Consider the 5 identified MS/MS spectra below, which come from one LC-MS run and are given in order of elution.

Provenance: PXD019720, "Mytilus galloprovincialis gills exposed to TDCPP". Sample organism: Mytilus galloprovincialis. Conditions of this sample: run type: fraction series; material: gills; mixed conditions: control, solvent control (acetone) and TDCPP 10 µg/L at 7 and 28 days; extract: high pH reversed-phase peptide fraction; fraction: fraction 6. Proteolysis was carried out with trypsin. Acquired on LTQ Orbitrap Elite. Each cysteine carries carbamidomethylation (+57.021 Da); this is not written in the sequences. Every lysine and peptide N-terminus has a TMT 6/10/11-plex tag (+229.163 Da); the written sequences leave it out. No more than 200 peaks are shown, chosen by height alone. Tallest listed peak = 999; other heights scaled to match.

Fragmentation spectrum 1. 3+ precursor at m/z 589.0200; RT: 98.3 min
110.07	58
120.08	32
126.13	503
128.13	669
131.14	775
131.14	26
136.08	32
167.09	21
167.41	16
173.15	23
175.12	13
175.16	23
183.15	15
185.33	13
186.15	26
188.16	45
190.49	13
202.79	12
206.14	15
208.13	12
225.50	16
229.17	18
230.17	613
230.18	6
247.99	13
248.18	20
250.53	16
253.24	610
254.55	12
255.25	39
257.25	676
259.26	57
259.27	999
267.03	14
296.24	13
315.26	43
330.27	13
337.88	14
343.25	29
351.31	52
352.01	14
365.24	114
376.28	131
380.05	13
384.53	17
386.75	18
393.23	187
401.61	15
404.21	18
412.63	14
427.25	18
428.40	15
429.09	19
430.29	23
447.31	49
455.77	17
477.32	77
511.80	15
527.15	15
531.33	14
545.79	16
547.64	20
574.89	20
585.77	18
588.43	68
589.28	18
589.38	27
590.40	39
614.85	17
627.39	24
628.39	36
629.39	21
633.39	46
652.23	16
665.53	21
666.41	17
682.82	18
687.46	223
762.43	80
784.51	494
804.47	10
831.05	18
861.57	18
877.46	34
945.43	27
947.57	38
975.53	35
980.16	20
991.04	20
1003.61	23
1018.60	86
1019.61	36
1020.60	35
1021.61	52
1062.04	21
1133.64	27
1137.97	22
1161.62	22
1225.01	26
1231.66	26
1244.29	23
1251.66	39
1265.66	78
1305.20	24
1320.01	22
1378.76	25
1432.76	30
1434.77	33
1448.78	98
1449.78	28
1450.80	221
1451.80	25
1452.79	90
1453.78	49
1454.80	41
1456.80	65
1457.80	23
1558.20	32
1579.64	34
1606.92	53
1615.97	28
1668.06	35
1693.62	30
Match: LSTKDEWAK (confidence 0.90)
PTMs: only the fixed ones | Theoretical neutral mass: 1764.0390 Da | Cleavages seen: 8 of 8
Fragment annotation: 126.13 = reporter, 128.13 = reporter, 131.14 = reporter, 131.14 = reporter, 230.17 = whole tag, 315.26 = a1, 343.25 = b1, 376.28 = y1, 430.29 = b2, 447.31 = y2, 531.33 = b3, 633.39 = y3, 762.43 = y4, 877.46 = y5, 1003.61 = b5

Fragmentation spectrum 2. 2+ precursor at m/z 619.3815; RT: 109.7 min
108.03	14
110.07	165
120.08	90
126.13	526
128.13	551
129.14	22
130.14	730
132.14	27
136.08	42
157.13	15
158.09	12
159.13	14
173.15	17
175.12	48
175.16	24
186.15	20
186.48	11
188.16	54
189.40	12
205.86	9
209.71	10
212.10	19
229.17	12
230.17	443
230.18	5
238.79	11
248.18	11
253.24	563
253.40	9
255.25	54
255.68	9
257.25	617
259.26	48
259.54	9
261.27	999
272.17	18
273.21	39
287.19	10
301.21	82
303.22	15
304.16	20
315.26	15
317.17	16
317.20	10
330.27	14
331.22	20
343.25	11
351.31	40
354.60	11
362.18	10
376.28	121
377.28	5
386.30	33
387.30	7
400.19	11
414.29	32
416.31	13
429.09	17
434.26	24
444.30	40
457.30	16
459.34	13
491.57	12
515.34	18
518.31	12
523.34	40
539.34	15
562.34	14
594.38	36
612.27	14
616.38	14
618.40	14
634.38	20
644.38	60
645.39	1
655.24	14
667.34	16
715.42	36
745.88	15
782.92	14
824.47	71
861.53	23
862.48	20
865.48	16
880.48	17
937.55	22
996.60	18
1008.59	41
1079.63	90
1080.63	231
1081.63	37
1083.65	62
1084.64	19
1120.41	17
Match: AITEAFK (confidence 0.90)
PTMs: only the fixed ones | Theoretical neutral mass: 1236.7484 Da | Cleavages seen: 6 of 6
Fragment annotation: 120.08 = imm F, 126.13 = reporter, 128.13 = reporter, 129.14 = reporter, 130.14 = reporter, 230.17 = whole tag, 273.21 = a1, 301.21 = b1, 376.28 = y1, 377.28 = y1 M+1, 386.30 = a2, 414.29 = b2, 515.34 = b3, 523.34 = y2, 594.38 = y3, 616.38 = a4, 644.38 = b4, 645.39 = b4 M+1, 715.42 = b5, 824.47 = y5, 862.48 = b6, 937.55 = y6

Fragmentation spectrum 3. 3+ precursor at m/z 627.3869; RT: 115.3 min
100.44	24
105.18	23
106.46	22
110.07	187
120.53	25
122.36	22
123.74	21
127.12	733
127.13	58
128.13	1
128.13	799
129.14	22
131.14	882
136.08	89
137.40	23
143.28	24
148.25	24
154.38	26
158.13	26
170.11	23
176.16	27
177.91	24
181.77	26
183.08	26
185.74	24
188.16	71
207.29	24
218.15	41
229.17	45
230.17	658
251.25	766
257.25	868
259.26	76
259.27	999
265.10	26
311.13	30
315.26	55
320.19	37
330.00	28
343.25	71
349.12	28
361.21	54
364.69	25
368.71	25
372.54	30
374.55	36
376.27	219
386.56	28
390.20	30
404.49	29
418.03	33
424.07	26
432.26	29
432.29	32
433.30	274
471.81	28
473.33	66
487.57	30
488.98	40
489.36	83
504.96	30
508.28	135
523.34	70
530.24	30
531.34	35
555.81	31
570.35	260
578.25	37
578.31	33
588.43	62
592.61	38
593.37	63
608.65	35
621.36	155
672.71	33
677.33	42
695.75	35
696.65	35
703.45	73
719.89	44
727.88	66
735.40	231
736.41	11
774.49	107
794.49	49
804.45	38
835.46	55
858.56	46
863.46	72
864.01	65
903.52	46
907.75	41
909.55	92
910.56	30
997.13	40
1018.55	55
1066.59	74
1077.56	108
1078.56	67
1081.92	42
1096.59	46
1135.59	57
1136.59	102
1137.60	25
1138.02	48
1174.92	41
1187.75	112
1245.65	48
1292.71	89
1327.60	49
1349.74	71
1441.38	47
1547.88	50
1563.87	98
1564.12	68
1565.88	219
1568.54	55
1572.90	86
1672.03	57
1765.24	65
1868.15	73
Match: LKNYEADVLK (confidence 0.90)
PTMs: only the fixed ones | Theoretical neutral mass: 1879.1387 Da | Cleavages seen: 8 of 9
Fragment annotation: 127.12 = reporter, 127.13 = reporter, 128.13 = reporter, 128.13 = reporter, 129.14 = reporter, 131.14 = reporter, 136.08 = imm Y, 230.17 = whole tag, 315.26 = a1, 343.25 = b1, 376.27 = y1, 489.36 = y2, 588.43 = y3, 703.45 = y4, 774.49 = y5, 903.52 = y6, 1066.59 = y7, 1292.71 = b7

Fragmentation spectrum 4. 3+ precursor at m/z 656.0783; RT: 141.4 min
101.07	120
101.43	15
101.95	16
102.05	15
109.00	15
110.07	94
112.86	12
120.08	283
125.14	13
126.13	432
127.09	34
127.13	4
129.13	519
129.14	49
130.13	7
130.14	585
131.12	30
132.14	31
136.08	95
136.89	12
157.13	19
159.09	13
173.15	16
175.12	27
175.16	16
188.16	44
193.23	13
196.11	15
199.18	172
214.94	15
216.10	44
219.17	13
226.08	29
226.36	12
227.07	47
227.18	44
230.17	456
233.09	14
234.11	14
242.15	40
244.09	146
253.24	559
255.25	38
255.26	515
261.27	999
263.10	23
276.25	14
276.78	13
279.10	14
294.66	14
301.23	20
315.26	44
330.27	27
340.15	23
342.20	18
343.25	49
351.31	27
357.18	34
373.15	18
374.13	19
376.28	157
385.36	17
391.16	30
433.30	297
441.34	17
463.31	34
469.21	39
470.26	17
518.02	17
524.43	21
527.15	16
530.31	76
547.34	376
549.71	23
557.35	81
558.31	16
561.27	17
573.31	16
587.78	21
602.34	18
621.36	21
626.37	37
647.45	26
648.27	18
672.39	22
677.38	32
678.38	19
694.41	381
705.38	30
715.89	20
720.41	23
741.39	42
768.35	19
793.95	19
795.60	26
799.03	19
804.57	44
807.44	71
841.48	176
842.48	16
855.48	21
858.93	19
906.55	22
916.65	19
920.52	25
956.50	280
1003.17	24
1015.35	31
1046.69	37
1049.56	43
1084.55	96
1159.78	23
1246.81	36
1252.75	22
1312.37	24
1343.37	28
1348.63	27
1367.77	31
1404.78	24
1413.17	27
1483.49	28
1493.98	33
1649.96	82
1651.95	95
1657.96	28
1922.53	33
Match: LVDYSIEIAKK (confidence 0.90)
PTMs: only the fixed ones | Theoretical neutral mass: 1965.2119 Da | Cleavages seen: 8 of 10
Fragment annotation: 102.05 = imm E, 126.13 = reporter, 127.13 = reporter, 129.13 = reporter, 129.14 = reporter, 130.13 = reporter, 130.14 = reporter, 136.08 = imm Y, 230.17 = whole tag, 315.26 = a1, 343.25 = b1, 376.28 = y1, 557.35 = b3, 720.41 = b4, 804.57 = y3, 807.44 = b5, 920.52 = b6, 1046.69 = y5, 1049.56 = b7, 1159.78 = y6, 1246.81 = y7

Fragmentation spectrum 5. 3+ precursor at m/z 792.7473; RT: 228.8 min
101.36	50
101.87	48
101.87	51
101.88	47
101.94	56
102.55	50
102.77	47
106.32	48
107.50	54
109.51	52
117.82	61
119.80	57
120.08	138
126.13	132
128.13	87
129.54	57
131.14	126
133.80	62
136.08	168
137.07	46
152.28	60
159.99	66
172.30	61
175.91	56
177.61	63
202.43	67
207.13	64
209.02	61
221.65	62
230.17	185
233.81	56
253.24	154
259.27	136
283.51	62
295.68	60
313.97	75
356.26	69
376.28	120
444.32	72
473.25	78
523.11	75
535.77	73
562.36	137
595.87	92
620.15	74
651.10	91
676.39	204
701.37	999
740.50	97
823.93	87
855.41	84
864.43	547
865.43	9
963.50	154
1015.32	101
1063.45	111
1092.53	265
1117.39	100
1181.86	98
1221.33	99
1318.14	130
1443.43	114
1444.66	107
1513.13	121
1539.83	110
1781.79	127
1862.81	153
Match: DGAIDYVEFSNFLNWK (confidence 0.99)
PTMs: only the fixed ones | Theoretical neutral mass: 2375.2203 Da | Cleavages seen: 8 of 15
Fragment annotation: 120.08 = imm F, 126.13 = reporter, 128.13 = reporter, 131.14 = reporter, 136.08 = imm Y, 230.17 = whole tag, 376.28 = y1, 473.25 = b3, 562.36 = y2, 676.39 = y3, 701.37 = b5, 864.43 = b6, 865.43 = b6 M+1, 963.50 = b7, 1092.53 = b8